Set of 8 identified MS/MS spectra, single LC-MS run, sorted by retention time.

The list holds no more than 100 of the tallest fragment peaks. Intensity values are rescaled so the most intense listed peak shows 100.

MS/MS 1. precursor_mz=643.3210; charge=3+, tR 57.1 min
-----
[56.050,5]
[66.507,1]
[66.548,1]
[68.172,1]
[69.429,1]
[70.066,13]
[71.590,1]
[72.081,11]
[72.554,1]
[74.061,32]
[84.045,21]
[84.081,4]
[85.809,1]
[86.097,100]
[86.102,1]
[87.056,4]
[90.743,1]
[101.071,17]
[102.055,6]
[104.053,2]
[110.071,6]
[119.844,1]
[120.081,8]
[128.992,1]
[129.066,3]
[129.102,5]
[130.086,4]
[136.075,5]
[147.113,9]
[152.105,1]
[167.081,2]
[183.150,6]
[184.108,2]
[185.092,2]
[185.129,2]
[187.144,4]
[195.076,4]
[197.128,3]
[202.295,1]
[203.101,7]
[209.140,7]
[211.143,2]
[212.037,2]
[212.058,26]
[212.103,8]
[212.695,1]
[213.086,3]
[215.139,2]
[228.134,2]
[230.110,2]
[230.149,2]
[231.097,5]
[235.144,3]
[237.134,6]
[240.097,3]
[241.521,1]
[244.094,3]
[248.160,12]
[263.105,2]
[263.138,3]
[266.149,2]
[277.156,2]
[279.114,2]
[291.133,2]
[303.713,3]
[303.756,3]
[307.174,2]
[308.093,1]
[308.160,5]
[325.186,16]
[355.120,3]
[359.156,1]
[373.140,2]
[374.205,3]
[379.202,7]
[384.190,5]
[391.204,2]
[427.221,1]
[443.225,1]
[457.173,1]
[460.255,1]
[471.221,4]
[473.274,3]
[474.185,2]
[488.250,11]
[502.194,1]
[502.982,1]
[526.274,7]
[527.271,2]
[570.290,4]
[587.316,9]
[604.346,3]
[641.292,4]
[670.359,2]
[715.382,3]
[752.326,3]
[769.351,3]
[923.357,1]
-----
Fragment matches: 70.066 = imm(P), 72.081 = imm(V), 74.061 = y1²⁺, 84.045 = imm(E-H2O), 84.081 = imm(K-NH3), 86.097 = imm(L/I), 87.056 = a1, 101.071 = imm(Q), 102.055 = imm(E), 104.053 = imm(M), 120.081 = imm(F), 129.102 = y1-H2O, 130.086 = y1-NH3, 136.075 = imm(Y), 147.113 = y1, 183.150 = internal PI-CO, 184.108 = a2, 187.144 = internal TL-CO, 195.076 = b2-NH3, 197.128 = internal TL-H2O, 203.101 = internal TE-CO, 211.143 = internal PI, 212.103 = b2, 213.086 = internal TE-H2O, 215.139 = internal TL, 228.134 = internal VQ, 230.149 = y2-H2O, 231.097 = internal TE, 235.144 = internal YV-CO, 244.094 = internal QD, 248.160 = y2, 263.105 = internal DF, 263.138 = internal YV, 277.156 = internal IY, 279.114 = internal FM, 307.174 = b3-H2O, 308.160 = b3-NH3, 325.186 = b3, 359.156 = internal TEQ, 374.205 = internal PIY, 379.202 = y3, 460.255 = a4, 471.221 = b4-NH3, 473.274 = internal PIYV, 474.185 = internal TEQD, 488.250 = b4, 526.274 = y4, 570.290 = b5-NH3, 587.316 = b5, 641.292 = y5, 715.382 = b6, 752.326 = y6-NH3, 769.351 = y6
Candidate: NPIYVQTLTEQDFMTK
Estimated confidence: 99%
Elemental formula: C86H134N20O28S
Precursor error: +0.8 ppm
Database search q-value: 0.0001
Measured neutral mass: 1926.941 Da

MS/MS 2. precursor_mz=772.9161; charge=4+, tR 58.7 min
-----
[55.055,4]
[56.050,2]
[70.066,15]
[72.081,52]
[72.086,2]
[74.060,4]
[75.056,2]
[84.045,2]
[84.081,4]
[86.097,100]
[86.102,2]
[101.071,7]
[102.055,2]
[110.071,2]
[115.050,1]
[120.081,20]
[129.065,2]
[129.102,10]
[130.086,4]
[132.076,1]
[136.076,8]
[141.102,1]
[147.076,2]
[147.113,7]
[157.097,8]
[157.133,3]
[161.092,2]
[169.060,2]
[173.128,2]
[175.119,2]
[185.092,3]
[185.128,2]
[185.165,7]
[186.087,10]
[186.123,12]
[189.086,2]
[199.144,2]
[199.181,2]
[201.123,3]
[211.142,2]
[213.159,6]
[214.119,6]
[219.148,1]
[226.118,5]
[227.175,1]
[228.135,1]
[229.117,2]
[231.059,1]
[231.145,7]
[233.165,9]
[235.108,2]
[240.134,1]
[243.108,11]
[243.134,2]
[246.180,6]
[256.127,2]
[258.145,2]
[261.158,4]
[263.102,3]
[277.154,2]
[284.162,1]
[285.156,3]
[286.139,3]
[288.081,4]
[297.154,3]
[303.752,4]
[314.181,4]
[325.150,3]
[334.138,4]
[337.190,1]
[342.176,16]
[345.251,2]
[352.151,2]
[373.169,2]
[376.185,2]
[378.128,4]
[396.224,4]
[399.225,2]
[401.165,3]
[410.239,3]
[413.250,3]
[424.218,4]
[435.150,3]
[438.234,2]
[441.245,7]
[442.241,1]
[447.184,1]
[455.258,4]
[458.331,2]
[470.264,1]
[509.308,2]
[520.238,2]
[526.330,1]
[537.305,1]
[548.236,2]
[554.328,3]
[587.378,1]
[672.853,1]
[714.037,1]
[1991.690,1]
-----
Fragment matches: 72.081 = imm(V), 74.060 = y1²⁺, 84.045 = imm(E-H2O), 84.081 = imm(K-NH3), 86.097 = imm(L/I), 101.071 = imm(Q), 102.055 = imm(E), 115.050 = internal GG, 120.081 = imm(F), 129.102 = a2, 130.086 = y1-NH3, 147.113 = y1, 157.097 = b2, 157.133 = internal LA-CO, 173.128 = y3²⁺, 185.128 = internal LA, 185.165 = internal VL-CO, 186.087 = internal GQ, 186.123 = a3, 199.144 = internal VV, 199.181 = internal LL-CO, 201.123 = internal TV, 213.159 = internal VL, 214.119 = b3, 227.175 = internal LL, 228.135 = internal QV, 231.059 = internal DD, 233.165 = internal LF-CO, 235.108 = internal FD-CO, 240.134 = internal EK-H2O, 243.108 = internal GGQ, 243.134 = internal EL, 246.180 = y2, 258.145 = internal EK, 261.158 = internal LF, 263.102 = internal FD, 285.156 = internal GQV, 286.139 = internal DGL, 288.081 = internal DDG, 314.181 = a4, 325.150 = b4-NH3, 342.176 = b4, 345.251 = y3, 373.169 = internal EKD, 376.185 = internal LFD, 378.128 = internal FDD, 399.225 = internal DGLL, 401.165 = internal DDGL, 413.250 = a5, 424.218 = b5-NH3, 435.150 = internal FDDG, 441.245 = b5, 458.331 = y4, 526.330 = a6, 537.305 = b6-NH3, 554.328 = b6, 587.378 = y5
Candidate: VGGQVLFDDGLLATTVTEKDEANKELVVK
Estimated confidence: 90%
Elemental formula: C136H226N34O47
Precursor error: +0.4 ppm
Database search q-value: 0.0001
Measured neutral mass: 3087.635 Da

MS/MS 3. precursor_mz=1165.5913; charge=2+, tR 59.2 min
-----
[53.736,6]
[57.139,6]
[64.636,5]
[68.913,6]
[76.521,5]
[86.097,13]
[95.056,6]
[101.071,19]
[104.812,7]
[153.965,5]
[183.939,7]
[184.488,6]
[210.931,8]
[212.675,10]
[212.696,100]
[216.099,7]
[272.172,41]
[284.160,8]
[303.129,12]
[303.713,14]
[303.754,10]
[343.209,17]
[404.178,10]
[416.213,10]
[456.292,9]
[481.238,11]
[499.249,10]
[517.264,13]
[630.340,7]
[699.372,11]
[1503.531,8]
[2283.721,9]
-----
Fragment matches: 86.097 = imm(L/I), 101.071 = imm(Q), 272.172 = y2, 284.160 = b3-H2O, 303.129 = internal SSQ, 343.209 = y3, 404.178 = internal TSSQ, 416.213 = internal SSQI, 456.292 = y4, 499.249 = b5-H2O, 517.264 = b5, 630.340 = b6, 699.372 = y7
Candidate: LTSSQILSNM(ox)TYYLGGELAPR
Estimated confidence: 90%
Elemental formula: C102H164N26O34S
Precursor error: +2.4 ppm
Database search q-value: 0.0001
Measured neutral mass: 2329.168 Da

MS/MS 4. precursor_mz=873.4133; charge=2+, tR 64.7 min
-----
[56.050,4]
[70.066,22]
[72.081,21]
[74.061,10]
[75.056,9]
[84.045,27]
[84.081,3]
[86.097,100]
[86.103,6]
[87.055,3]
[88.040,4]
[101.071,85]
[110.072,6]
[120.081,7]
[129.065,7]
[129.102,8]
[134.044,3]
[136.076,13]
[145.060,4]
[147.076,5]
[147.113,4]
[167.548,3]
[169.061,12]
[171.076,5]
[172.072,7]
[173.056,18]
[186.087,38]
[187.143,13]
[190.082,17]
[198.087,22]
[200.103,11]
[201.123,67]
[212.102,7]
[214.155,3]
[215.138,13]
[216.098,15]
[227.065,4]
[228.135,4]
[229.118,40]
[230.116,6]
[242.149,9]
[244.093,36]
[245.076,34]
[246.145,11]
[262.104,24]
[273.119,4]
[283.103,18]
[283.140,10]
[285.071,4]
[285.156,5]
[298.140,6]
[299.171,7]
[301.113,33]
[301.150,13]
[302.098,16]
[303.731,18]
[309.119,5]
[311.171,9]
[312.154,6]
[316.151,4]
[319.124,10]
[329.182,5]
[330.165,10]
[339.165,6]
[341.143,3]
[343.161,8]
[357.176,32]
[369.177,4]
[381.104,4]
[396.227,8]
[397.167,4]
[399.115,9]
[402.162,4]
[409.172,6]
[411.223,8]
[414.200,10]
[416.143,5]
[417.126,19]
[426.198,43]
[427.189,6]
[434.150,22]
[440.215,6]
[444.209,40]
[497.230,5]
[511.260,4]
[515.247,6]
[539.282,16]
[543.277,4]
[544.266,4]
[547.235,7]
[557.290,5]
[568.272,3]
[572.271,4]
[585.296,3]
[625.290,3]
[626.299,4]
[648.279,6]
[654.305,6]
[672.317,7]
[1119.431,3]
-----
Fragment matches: 72.081 = imm(V), 74.061 = imm(T), 84.045 = imm(Q-NH3), 86.097 = imm(L/I), 88.040 = a1, 101.071 = imm(Q), 134.044 = y1, 145.060 = internal DG-CO, 173.056 = internal DG, 186.087 = internal GQ, 187.143 = internal TI-CO, 198.087 = internal QS-H2O, 200.103 = internal AQ, 201.123 = a2, 214.155 = internal IQ-CO, 215.138 = internal TI, 216.098 = internal QS, 228.135 = internal QV, 229.118 = b2, 242.149 = internal IQ, 244.093 = y2-H2O, 245.076 = y2-NH3, 262.104 = y2, 283.140 = internal AQT-H2O, 298.140 = internal SLD-H2O, 299.171 = internal QVA, 301.113 = y3-H2O, 301.150 = internal AQT, 302.098 = y3-NH3, 312.154 = internal TID-H2O, 316.151 = internal SLD, 319.124 = y3, 329.182 = a3, 330.165 = internal TID, 339.165 = b3-H2O, 343.161 = internal DQV, 357.176 = b3, 414.200 = internal DQVA, 416.143 = y4-H2O, 417.126 = y4-NH3, 426.198 = b4-H2O, 434.150 = y4, 444.209 = b4, 539.282 = b5-H2O, 547.235 = y5, 557.290 = b5, 648.279 = y6, 654.305 = b6-H2O, 672.317 = b6
Candidate: DIQSLDQVAQTIDGQD
Estimated confidence: 99%
Elemental formula: C71H116N20O31
Precursor error: +0.3 ppm
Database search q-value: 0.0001
Measured neutral mass: 1744.812 Da

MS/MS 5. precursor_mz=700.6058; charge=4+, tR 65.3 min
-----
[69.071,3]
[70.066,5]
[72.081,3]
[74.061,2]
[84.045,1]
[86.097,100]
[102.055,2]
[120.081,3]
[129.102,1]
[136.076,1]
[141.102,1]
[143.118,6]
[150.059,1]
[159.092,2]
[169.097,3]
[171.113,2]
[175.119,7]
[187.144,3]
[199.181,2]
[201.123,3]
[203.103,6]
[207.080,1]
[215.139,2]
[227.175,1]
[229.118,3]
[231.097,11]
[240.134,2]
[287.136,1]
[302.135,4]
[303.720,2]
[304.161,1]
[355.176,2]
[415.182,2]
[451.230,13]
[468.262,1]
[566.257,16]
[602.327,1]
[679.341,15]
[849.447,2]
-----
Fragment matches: 70.066 = imm(P), 74.061 = a1, 84.045 = imm(E-H2O), 86.097 = imm(L/I), 102.055 = imm(E), 120.081 = imm(F), 136.076 = imm(Y), 141.102 = internal AP-CO, 143.118 = internal IG-CO, 159.092 = imm(W), 169.097 = internal AP, 171.113 = internal IG, 175.119 = y1, 199.181 = internal IL-CO, 201.123 = internal DL-CO, 203.103 = a2, 227.175 = internal IL, 229.118 = internal DL, 231.097 = b2, 240.134 = internal APA, 287.136 = y2-NH3, 302.135 = b3, 304.161 = y2, 355.176 = internal PAW, 415.182 = internal IGED, 451.230 = y3, 468.262 = internal PAWL, 566.257 = y4, 679.341 = y5, 849.447 = y7
Candidate: TEAPAWLKPHYEIGEDLGILDFER
Estimated confidence: 90%
Elemental formula: C129H191N31O39
Precursor error: +0.9 ppm
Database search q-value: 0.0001
Measured neutral mass: 2798.394 Da

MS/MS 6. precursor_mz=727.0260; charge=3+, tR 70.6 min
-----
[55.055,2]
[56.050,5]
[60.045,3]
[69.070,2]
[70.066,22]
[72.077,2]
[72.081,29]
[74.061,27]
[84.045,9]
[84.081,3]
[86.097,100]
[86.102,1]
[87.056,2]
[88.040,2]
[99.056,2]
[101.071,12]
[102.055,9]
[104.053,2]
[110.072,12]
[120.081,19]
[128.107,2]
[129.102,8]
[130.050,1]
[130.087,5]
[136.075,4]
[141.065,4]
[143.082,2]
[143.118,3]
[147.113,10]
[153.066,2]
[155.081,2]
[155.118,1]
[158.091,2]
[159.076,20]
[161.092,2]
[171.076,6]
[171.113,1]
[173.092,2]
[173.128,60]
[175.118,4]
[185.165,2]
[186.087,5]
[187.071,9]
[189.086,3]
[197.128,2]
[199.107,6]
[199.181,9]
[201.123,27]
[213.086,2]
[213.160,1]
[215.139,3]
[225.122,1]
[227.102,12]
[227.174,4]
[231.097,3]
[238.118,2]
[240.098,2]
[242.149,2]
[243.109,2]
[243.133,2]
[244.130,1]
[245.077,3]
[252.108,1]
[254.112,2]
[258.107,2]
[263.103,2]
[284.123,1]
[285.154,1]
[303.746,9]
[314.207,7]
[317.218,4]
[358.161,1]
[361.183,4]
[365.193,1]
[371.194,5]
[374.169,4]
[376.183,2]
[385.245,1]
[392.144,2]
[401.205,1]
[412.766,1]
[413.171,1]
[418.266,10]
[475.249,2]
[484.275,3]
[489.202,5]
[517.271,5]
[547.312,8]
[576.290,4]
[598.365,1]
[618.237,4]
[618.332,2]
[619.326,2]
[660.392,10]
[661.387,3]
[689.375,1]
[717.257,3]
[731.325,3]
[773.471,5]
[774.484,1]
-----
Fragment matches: 60.045 = imm(S), 70.066 = imm(P), 74.061 = y1²⁺, 84.045 = imm(E-H2O), 84.081 = imm(K-NH3), 86.097 = imm(L/I), 88.040 = a1, 102.055 = imm(E), 120.081 = imm(F), 129.102 = y1-H2O, 130.087 = y1-NH3, 143.118 = internal GI-CO, 147.113 = y1, 155.081 = internal AT-H2O, 159.076 = a2, 161.092 = internal TS-CO, 171.076 = internal TS-H2O, 171.113 = internal GI, 173.092 = internal AT, 187.071 = b2, 189.086 = internal TS, 199.107 = internal PE-CO, 199.181 = internal IL-CO, 201.123 = y4-NH3²⁺, 213.086 = internal TE-H2O, 215.139 = internal EL-CO, 225.122 = internal EL-H2O, 227.102 = internal PE, 227.174 = internal IL, 231.097 = internal TE, 243.133 = internal EL, 245.077 = internal DE, 263.103 = internal FD, 284.123 = b3, 317.218 = y3, 358.161 = internal DEL, 374.169 = internal PEF, 392.144 = internal EFD, 401.205 = internal LETG, 413.171 = b4, 418.266 = y4, 489.202 = internal PEFD, 547.312 = y5, 618.237 = internal PEFDE, 660.392 = y6, 731.325 = internal PEFDEL, 773.471 = y7
Candidate: DAPEFDELATSTEILETGIK
Estimated confidence: 90%
Elemental formula: C95H151N21O37
Precursor error: -0.8 ppm
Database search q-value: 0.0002
Measured neutral mass: 2178.056 Da

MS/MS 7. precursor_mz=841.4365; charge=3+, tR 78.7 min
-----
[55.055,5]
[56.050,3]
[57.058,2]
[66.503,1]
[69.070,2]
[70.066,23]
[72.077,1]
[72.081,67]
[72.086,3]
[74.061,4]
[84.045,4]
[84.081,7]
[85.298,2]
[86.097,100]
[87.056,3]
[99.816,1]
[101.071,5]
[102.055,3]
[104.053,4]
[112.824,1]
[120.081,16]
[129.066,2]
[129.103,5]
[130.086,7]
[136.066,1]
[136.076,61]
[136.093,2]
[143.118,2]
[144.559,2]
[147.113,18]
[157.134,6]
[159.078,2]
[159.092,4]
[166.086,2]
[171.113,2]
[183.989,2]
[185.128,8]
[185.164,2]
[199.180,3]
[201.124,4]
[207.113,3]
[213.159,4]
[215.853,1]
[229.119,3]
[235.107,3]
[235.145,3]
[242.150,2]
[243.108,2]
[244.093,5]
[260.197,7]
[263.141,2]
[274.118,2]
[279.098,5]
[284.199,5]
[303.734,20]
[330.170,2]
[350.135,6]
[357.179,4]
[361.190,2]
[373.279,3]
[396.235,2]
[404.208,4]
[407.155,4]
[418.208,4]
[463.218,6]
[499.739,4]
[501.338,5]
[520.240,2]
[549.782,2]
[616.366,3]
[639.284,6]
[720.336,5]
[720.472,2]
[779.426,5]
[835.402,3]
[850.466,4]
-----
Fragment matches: 70.066 = imm(P), 72.081 = imm(V), 74.061 = y1²⁺, 84.045 = imm(Q-NH3), 84.081 = imm(K-NH3), 86.097 = imm(L/I), 87.056 = imm(N), 101.071 = imm(Q), 129.103 = y1-H2O, 130.086 = y1-NH3, 136.076 = imm(Y), 147.113 = y1, 157.134 = internal LA-CO, 185.128 = internal LA, 185.164 = internal VL-CO, 201.124 = internal DL-CO, 207.113 = internal AY-CO, 213.159 = internal VL, 229.119 = internal DL, 235.107 = internal AY, 235.145 = internal VY-CO, 242.150 = internal QL, 243.108 = internal NQ, 244.093 = internal DQ, 260.197 = y2, 263.141 = internal VY, 279.098 = internal YD, 284.199 = internal VLA, 350.135 = internal AYD, 357.179 = internal DQL, 373.279 = y3, 407.155 = internal YDQ, 463.218 = internal LAYD, 501.338 = y4, 520.240 = internal YDQL, 616.366 = y5, 639.284 = b6, 779.426 = y6, 835.402 = b8, 850.466 = y7
Candidate: APNNQNPVYVLAYDLAYDQLLK
Estimated confidence: 90%
Elemental formula: C116H176N28O35
Precursor error: +0.9 ppm
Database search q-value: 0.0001
Measured neutral mass: 2521.288 Da

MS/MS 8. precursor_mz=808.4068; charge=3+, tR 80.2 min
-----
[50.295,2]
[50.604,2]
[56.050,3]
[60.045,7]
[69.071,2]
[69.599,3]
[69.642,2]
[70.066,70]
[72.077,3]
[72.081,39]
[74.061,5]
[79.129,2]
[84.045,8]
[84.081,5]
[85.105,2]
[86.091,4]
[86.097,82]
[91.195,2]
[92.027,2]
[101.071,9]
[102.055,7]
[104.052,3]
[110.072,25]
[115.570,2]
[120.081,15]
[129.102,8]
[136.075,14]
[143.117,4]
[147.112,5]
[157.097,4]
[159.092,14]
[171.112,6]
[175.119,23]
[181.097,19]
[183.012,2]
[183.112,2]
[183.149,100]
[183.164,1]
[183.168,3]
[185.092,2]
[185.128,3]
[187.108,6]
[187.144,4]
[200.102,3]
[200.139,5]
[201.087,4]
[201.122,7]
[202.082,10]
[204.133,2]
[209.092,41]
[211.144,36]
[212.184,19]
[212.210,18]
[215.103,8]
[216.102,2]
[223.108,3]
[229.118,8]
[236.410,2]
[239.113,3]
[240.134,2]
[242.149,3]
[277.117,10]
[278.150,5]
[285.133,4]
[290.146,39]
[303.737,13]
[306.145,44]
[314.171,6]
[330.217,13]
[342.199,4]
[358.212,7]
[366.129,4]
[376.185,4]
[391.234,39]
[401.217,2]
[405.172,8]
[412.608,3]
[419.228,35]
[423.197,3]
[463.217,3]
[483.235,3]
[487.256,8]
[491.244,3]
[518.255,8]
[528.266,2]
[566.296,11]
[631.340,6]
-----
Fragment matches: 60.045 = imm(S), 70.066 = imm(P), 72.081 = imm(V), 74.061 = imm(T), 84.045 = a1, 86.097 = imm(L/I), 101.071 = imm(Q), 102.055 = imm(E), 110.072 = imm(H), 120.081 = imm(F), 157.097 = internal SP-CO, 159.092 = imm(W), 175.119 = y1, 181.097 = a2, 183.149 = internal PL-CO, 185.092 = internal SP, 187.108 = internal VS, 201.122 = internal EV-CO, 209.092 = b2, 211.144 = internal PL, 229.118 = internal EV, 239.113 = internal TH, 277.117 = internal FE, 278.150 = a3, 285.133 = internal HF, 290.146 = y2, 306.145 = b3, 342.199 = internal LLD, 358.212 = internal PLF, 376.185 = internal FEV, 391.234 = a4, 401.217 = b4-H2O, 405.172 = y3, 419.228 = b4, 423.197 = internal SPTH, 463.217 = internal FEVS, 483.235 = internal PTHF, 487.256 = internal PLFE, 518.255 = y4, 566.296 = b5, 631.340 = y5
Candidate: (pyro)-QPPLFEVSPTHFAATWLLDDR
Estimated confidence: 90%
Elemental formula: C114H163N27O32
Precursor error: +1.2 ppm
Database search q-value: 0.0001
Measured neutral mass: 2422.199 Da

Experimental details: The material is from Fructobacillus tropaeoli. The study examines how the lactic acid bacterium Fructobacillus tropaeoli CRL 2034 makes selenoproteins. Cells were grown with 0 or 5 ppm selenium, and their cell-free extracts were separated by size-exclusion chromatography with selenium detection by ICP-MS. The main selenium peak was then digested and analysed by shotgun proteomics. Experimental condition: strain: CRL 2034; material: cell-free extract; medium: MRSf; time: 24 h growth; extract: size-exclusion chromatography selenium peak fraction, trypsin digest. The protease used was trypsin. Instrument used: Q Exactive HF. Fragmentation used: HCD.